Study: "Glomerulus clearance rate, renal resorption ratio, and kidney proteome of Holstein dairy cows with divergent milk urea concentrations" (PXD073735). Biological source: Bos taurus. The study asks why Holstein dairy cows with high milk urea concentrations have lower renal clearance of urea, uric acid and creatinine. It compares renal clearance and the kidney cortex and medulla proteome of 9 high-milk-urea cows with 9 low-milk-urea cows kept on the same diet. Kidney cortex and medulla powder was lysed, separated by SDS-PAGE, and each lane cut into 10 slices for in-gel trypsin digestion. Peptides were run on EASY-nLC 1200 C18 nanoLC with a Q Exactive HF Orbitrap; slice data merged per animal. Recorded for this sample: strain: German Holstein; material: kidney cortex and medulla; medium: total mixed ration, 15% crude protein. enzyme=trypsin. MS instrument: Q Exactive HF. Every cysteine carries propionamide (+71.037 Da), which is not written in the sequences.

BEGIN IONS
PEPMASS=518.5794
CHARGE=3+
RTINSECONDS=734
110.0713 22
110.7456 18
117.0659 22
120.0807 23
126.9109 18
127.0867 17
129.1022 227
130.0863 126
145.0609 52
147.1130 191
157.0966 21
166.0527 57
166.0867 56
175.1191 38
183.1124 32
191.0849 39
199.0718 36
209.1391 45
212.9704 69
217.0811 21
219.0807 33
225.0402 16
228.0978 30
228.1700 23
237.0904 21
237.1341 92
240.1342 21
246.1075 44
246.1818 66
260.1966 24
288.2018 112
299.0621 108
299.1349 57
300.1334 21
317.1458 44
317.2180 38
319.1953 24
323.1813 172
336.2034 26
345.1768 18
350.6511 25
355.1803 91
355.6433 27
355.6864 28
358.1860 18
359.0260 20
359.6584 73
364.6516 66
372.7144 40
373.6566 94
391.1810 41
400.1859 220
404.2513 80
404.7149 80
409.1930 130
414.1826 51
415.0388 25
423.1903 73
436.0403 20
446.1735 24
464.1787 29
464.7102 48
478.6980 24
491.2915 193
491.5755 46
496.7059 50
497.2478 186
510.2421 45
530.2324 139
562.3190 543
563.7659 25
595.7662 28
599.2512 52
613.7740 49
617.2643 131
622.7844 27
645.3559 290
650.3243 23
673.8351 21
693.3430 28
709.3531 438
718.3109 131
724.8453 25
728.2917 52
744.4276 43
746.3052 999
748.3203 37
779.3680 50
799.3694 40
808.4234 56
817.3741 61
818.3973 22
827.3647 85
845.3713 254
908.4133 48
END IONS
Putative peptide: SGGRGDSEVM[Oxidation]ASSAVK
Assignment confidence: confident
Close rivals: none in contention
Modified residues: oxidation on M10; Precursor error: +0.8 ppm; Share of listed intensity explained: 70%; Bond coverage: 11 of 15; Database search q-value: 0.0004; Specificity: one end was not made by the enzyme; Residues the ladder does not order: S1-G2, G3-R4, G5-D6, A11-S12
Peak identities:
147.1130 y1
246.1818 y2
317.2180 y3
404.2513 y4
562.3190 y6
709.3531 y7
355.1803 y7++
808.4234 y8
404.7149 y8++
145.0609 b2
358.1860 b4
530.2324 b6
617.2643 b7
746.3052 b8
373.6566 b8++
845.3713 b9
423.1903 b9++
496.7059 b10++
129.1022 y1-H2O
130.0863 y1-NH3
228.1700 y2-H2O
645.3559 y7-CH4SO
323.1813 y7-CH4SO++
744.4276 y8-CH4SO
372.7144 y8-CH4SO++
724.8453 y15-H2O++
599.2512 b7-H2O
300.1334 b7-H2O++
728.2917 b8-H2O
364.6516 b8-H2O++
827.3647 b9-H2O
414.1826 b9-H2O++
117.0659 a2
718.3109 a8
817.3741 a9
497.2478 precursor-CH4SO+++
191.0849 internal M[Oxidation]A-CO
199.0718 internal SE-H2O
217.0811 internal SE
219.0807 internal M[Oxidation]A
228.0978 internal ASS-H2O
246.1075 internal ASS
317.1458 internal ASSA
345.1768 internal SSAV